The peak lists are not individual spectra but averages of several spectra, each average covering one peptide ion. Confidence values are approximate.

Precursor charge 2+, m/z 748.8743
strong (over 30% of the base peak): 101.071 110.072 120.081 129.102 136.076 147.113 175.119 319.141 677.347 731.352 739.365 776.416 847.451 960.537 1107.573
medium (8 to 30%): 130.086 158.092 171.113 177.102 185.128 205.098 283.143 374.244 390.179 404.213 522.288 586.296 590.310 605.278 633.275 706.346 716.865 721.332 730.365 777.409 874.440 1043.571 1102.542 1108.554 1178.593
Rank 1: GFNAM(ox)LAVSSVDAAK, very high, 99%
Elemental formula: C64H105N17O22S | Share of listed intensity explained: 59%
Explained peaks: y1+ +K 147.11; y4+ +DAA 404.21; y6+ +SV 590.31; y7+ +S 677.35; y8+ +V 776.42; y9+ +A 847.45; y10+ +L 960.54; y11+ +M(ox) 1107.57; b2+ +GF 205.10; b3+ +N 319.14; b4+ +A 390.18; b7+ +M(ox)LA 721.33; y1-H2O+ 129.10; y1-NH3+ 130.09; y11-CH4SO+ 1043.57; b6-CH4SO+ 586.30; b6-NH3+ 633.28; a2+ 177.10; int. AV 171.11; int. LA 185.13; imm F 120.08; y8+ isotope 777.41

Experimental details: The material is from Escherichia coli. Spectra were acquired by HCD fragmentation.